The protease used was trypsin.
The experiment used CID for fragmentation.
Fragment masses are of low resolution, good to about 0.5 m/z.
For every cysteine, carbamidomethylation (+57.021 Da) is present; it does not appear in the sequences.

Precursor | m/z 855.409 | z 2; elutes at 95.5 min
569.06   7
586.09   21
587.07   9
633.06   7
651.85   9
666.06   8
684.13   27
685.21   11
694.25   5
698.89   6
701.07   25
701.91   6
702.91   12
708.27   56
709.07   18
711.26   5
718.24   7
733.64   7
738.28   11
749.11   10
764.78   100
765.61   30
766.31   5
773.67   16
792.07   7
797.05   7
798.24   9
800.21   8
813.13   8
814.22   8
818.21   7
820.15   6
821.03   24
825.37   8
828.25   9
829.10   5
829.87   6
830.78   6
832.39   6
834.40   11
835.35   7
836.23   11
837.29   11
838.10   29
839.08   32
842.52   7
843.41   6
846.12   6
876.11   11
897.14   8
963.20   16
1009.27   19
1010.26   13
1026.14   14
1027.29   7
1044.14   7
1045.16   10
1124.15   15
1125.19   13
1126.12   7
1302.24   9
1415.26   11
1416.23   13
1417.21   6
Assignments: [(569.06, "b5-NH3"), (586.09, "b5"), (587.07, "b5 isotope"), (666.06, "y5"), (684.13, "b6-NH3"), (685.21, "b6-NH3 isotope"), (701.07, "b6"), (701.91, "b6 isotope"), (798.24, "b7"), (813.13, "y6"), (897.14, "b8"), (1009.27, "y8"), (1010.26, "y8 isotope"), (1044.14, "b9"), (1302.24, "b11")]
Suggested sequence: WGENVDPVFEELLY, confident
Calculated mass: 1708.7985 Da; Intensity explained: 22%; Bond coverage: 6 of 13